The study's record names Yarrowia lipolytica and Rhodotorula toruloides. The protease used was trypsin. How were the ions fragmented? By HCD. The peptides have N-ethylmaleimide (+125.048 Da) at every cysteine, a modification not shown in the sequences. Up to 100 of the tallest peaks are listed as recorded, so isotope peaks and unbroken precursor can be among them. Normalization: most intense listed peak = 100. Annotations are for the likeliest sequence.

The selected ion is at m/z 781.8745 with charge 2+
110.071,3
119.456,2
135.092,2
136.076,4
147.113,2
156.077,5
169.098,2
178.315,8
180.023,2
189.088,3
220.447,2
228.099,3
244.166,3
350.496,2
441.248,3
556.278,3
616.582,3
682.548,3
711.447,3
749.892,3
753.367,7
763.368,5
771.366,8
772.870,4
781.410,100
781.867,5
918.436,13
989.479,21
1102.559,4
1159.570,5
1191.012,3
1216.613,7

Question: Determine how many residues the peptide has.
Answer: It has 16 residues.

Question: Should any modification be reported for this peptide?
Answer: None.

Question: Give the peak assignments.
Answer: [(989.479, "y9"), (918.436, "y8"), (771.366, "y7"), (1216.613, "y12"), (1159.570, "y11"), (156.077, "y1"), (1102.559, "y10"), (772.870, "p-H2O++"), (556.278, "y5"), (228.099, "b3-H2O"), (189.088, "b2"), (110.071, "immonium H"), (441.248, "y4")]

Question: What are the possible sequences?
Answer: STGTGGIAFNTDTIAH
Conf.: secure
Other possibilities: none

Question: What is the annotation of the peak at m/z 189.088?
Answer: The ion b2 accounts for m/z 189.088: the first 2 residues (ST), charge 1+.

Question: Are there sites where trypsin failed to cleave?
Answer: None were missed.

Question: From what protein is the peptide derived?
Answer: RNA helicase (FGENESH: predicted gene_2.433, A0A0K3C944, Rhodotorula toruloides), residues 636 to 651 (other genes whose proteins hold it: 3).